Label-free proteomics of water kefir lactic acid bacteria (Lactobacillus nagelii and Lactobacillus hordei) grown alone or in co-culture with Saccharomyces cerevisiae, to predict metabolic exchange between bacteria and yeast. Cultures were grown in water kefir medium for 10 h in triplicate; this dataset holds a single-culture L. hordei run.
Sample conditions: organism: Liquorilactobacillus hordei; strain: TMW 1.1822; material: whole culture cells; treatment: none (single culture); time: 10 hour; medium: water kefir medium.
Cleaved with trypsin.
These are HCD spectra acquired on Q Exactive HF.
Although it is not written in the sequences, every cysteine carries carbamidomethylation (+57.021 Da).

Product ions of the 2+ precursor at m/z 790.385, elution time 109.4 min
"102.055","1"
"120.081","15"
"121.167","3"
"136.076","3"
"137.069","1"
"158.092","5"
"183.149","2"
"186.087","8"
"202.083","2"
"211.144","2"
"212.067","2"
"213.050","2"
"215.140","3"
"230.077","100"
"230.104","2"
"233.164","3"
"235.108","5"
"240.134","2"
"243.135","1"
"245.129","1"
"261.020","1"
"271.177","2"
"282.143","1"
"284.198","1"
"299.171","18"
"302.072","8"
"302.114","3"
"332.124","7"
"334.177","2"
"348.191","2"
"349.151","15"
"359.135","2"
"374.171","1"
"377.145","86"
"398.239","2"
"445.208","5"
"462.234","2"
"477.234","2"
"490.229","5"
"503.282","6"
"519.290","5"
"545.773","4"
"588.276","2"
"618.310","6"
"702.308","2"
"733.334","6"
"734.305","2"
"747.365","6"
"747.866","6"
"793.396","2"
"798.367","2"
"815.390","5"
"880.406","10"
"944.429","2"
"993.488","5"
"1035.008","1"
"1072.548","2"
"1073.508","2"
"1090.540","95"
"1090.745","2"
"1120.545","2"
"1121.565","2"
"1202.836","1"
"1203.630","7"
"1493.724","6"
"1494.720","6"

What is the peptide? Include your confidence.
DNFLPLFDDNLEK [very high, 99%]

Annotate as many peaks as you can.
102.055 = E immonium, 120.081 = F immonium, 183.149 = int(LP-28), 202.083 = a2, 211.144 = int(LP), 212.067 = b2-18, 213.050 = b2-17, 215.140 = int(LE-28), 230.077 = b2, 243.135 = int(LE), 349.151 = a3, 359.135 = b3-18, 377.145 = b3, 462.234 = a4, 490.229 = b4, 503.282 = y4, 545.773 = y9(2+), 618.310 = y5, 702.308 = int(PLFDDN), 733.334 = y6, 880.406 = y7, 993.488 = y8, 1073.508 = y9-17, 1090.540 = y9, 1203.630 = y10
Probably co-isolated: NALVAYLEPFESQLSADSKER (3+), giving 186.087 = b2, 299.171 = b3, 398.239 = b4, 519.290 = y4, 1493.724 = y13